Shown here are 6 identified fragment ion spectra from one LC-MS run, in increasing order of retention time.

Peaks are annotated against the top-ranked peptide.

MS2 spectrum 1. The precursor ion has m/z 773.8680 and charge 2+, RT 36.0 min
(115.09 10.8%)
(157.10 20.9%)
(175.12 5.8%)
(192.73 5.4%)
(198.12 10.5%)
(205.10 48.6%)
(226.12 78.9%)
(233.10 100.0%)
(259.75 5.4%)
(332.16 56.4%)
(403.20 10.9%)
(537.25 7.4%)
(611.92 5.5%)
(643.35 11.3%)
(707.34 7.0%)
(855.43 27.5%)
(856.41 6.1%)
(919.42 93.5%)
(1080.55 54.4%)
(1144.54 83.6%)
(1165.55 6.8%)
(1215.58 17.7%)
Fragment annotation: y1 = 175.12; y5 = 537.25; y7 = 707.34; y9 = 919.42; y11 = 1144.54; y12 = 1215.58; b2 = 233.10; b3 = 332.16; b4 = 403.20; y7-CH4SO = 643.35; y9-CH4SO = 855.43; y11-CH4SO = 1080.55; a2 = 205.10; int. PQ-CO = 198.12; int. PQ = 226.12
Proposed sequence: TMVAPQPDGLGM[Oxidation]SAR
Match confidence: high, 99%
Alternatives: n/a
Modifications: oxidation on M12
Chemical formula: C63H107N19O22S2
Explained intensity: 91%

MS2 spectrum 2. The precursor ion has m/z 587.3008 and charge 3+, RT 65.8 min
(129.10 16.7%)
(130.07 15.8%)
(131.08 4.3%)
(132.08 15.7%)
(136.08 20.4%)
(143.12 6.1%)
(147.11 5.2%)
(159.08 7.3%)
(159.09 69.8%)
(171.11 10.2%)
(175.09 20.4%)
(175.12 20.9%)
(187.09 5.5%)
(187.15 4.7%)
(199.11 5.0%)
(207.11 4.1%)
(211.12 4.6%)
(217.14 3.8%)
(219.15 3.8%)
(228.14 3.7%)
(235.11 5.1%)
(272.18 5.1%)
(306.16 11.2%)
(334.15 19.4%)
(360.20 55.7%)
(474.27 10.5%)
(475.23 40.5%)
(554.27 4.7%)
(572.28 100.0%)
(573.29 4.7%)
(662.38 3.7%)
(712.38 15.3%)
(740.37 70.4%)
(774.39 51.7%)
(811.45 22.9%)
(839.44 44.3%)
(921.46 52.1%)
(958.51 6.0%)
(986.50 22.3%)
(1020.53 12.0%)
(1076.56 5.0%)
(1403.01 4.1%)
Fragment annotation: y1 = 175.12; y3 = 360.20; y4 = 475.23; y6 = 774.39; y7 = 921.46; y8 = 1020.53; b6 = 572.28; b8 = 740.37; b9 = 839.44; b10 = 986.50; b2-NH3 = 211.12; b6-H2O = 554.27; a8 = 712.38; a10 = 958.51; int. TG-CO = 131.08; int. AV-CO = 143.12; int. TG = 159.08; int. AV = 171.11; int. FW-CO = 306.16; int. FW = 334.15; imm W = 159.09
Proposed sequence: ARATGDPAVFWLDANR
Match confidence: fairly high, 90%
Alternatives: n/a
Modifications: none
Chemical formula: C78H118N24O23
Explained intensity: 77%

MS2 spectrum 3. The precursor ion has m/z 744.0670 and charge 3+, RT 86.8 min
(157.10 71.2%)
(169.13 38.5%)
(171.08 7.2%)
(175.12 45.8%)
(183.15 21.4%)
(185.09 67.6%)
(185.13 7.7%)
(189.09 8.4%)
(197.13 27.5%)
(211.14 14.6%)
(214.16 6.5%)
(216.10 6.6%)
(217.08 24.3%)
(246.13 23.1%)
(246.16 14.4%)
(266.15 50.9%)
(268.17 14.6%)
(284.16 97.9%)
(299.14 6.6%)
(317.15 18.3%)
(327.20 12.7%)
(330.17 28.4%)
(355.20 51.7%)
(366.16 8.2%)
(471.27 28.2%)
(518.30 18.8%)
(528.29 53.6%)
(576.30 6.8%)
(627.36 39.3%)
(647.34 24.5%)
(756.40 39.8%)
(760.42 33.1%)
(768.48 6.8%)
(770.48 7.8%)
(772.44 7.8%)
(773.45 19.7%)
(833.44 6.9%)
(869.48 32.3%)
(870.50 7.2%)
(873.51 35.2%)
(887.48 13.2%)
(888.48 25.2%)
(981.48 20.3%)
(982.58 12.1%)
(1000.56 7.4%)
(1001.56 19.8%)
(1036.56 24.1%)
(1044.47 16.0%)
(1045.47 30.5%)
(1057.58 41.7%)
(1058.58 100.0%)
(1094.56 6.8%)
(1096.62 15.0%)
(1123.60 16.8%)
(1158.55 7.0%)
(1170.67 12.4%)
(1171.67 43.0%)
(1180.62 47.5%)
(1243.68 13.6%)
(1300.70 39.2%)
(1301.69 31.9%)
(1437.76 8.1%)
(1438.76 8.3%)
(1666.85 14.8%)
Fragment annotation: y1 = 175.12; y2 = 246.16; y5 = 471.27; y6 = 528.29; y7 = 627.36; y8 = 756.40; y9 = 869.48; y11 = 1096.62; y12 = 1243.68; y13 = 1300.70; y14 = 1437.76; y16²⁺ = 833.44; b2 = 185.09; b3 = 284.16; b4 = 355.20; b3-H2O = 266.15; a2 = 157.10; a4 = 327.20; int. PV-CO = 169.13; int. PL-CO = 183.15; int. PV = 197.13; int. PL = 211.14; int. PVA = 268.17; int. PMH = 366.16; int. PLPMH = 576.30; y14+i = 1438.76
Proposed sequence: SPVAPLPMHGFNLLEVGPAGAR
Match confidence: high, 99%
Alternatives: n/a
Modifications: none
Chemical formula: C101H160N28O27S
Explained intensity: 51%
Likely interfering peptide: SGYGSYLLETLER/2 at m/z 744.37, with y4 = 518.30; y5 = 647.34; y6 = 760.42; y7 = 873.51; y9 = 1123.60; y10 = 1180.62

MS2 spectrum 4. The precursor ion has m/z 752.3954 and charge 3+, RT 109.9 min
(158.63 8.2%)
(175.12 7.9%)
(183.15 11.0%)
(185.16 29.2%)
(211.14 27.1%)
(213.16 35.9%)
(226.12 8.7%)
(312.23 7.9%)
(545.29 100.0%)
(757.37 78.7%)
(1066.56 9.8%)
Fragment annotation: y1 = 175.12; y5 = 545.29; y7 = 757.37; y10 = 1066.56; b2 = 213.16; b3 = 312.23; a2 = 185.16; int. PL-CO = 183.15; int. PL = 211.14
Proposed sequence: LVVALDFDGTASPLVPDPMAAR
Match confidence: fairly high, 90%
Alternatives: n/a
Modifications: none
Chemical formula: C101H163N25O31S
Explained intensity: 95%

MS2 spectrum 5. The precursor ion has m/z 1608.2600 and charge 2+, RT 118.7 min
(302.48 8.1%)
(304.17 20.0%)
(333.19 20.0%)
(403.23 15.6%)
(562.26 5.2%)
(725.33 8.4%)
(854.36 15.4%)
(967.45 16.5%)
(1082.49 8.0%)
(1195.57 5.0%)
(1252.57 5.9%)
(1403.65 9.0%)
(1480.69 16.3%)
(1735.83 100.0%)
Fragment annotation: y2 = 333.19; y4 = 562.26; y5 = 725.33; y6 = 854.36; y7 = 967.45; y8 = 1082.49; y9 = 1195.57; y13 = 1735.83; b3 = 304.17; b4 = 403.23; b11 = 1252.57; b13 = 1480.69
Proposed sequence: GFVVLDSYNQELDPKEWLDIEYNDWK
Match confidence: fairly high, 90%
Alternatives: n/a
Modifications: none
Chemical formula: C149H211N33O47
Explained intensity: 93%

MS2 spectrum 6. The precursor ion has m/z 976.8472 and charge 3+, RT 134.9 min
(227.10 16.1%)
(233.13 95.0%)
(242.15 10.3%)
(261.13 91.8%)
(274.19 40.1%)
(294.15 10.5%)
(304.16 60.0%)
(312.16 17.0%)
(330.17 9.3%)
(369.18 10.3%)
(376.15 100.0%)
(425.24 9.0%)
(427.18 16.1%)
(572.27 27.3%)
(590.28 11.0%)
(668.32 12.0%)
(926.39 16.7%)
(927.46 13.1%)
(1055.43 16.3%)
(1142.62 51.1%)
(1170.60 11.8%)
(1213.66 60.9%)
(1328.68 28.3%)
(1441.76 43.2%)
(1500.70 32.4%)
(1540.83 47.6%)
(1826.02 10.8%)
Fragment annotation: y2 = 304.16; y10 = 1142.62; y11 = 1213.66; y12 = 1328.68; y13 = 1441.76; y14 = 1540.83; y17 = 1826.02; b2 = 261.13; b3 = 376.15; b5 = 590.28; b3-CH4SO = 312.16; b5-H2O = 572.27; a2 = 233.13; int. DLT = 330.17
Proposed sequence: M[Oxidation]LDLTIADDVATIVLDAPSKLNALDER
Match confidence: fairly high, 90%
Alternatives: n/a
Modifications: oxidation on M1
Chemical formula: C126H214N32O45S
Explained intensity: 75%

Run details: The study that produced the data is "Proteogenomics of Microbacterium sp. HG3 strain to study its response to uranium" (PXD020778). The sample was obtained from Microbacterium sp. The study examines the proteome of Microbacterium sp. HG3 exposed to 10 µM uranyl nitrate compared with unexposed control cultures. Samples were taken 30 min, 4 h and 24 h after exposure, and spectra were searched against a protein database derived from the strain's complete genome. Conditions of this sample: strain: HG3. Digested with trypsin. Instrument of acquisition: Q Exactive HF.